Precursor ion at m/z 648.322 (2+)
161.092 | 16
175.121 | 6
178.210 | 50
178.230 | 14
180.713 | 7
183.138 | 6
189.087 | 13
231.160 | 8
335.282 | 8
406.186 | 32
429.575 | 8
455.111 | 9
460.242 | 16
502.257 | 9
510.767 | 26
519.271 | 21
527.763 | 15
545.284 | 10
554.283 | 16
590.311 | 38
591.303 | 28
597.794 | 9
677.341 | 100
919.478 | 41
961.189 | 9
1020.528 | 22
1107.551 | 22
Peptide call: TSSTK(gg)SAIC(cam)AR [0.99]
Mods: a diglycine remnant of ubiquitin on K5 and carbamidomethylation on C9
Theoretical neutral mass: 1294.6299 Da
Matched intensity: 71%
Bonds covered: 9 of 10
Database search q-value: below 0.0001
Protein's organism: Homo sapiens
Peak annotations:
677.34 → y6
919.48 → y7
590.31 → y5
406.19 → y3
510.77 → y8++
1020.53 → y8
1107.55 → y9
519.27 → y4
460.24 → y7++
161.09 → a2
554.28 → y9++
189.09 → b2
545.28 → y9-H2O++
597.79 → y10++
502.26 → y8-NH3++
175.12 → y1

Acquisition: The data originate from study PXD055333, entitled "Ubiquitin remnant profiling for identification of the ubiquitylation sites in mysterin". Source species: Homo sapiens. Sample details: strain: HEK293T; material: cells; genotype: mysterin RING finger and RZ finger mutant (H4014N/H4509A) overexpression; extract: K-ε-GG ubiquitin remnant peptide enrichment. Proteins were cut into peptides with trypsin. The instrument in this experiment was Orbitrap Fusion Lumos; ions were fragmented by HCD.